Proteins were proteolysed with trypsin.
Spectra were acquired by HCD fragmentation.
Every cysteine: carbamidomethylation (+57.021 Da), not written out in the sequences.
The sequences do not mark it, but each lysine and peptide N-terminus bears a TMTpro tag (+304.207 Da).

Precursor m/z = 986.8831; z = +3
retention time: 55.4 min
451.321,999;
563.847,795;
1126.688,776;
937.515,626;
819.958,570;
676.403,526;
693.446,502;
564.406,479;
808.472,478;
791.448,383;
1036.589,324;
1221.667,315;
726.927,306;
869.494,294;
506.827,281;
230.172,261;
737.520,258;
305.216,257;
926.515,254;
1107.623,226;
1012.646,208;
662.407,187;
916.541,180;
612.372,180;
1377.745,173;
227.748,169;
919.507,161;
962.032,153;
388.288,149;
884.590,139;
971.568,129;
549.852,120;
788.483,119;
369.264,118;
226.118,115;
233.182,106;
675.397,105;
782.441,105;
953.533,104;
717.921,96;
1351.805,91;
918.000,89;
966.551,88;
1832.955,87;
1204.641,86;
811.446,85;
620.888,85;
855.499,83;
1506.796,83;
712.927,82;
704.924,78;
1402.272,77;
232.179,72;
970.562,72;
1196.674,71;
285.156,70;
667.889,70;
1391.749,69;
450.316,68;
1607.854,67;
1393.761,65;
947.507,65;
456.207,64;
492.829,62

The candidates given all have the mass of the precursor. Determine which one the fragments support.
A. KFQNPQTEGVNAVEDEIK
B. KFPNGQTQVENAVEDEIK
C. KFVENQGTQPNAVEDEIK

KFQNPQTEGVNAVEDEIK (A). Count of matched b and y ions: 28 for A, 14 for B and 14 for C.

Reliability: 0.99
What each peak is:
226.118: PQ internal
285.156: VNA internal
305.216: whole tag
369.264: b1^2
451.321: y1
456.207: PQTE internal
506.827: b3^2
563.847: b4^2
564.406: y2
612.372: b5^2
667.889: b6-NH3^2
676.403: b6^2
693.446: y3
717.921: b7-H2O^2
726.927: b7^2
737.520: b1
782.441: b8-H2O^2
791.448: b8^2
808.472: y4
811.446: b9-NH3^2
819.958: b9^2
869.494: b10^2
884.590: b2
918.000: b11-NH3^2
919.507: y5-H2O
926.515: b11^2
937.515: y5
962.032: b12^2
1012.646: b3
1036.589: y6
1107.623: y7
1126.688: b4
1204.641: y8-NH3
1221.667: y8
1351.805: b6
1377.745: y10
1506.796: y11
1607.854: y12
1832.955: y14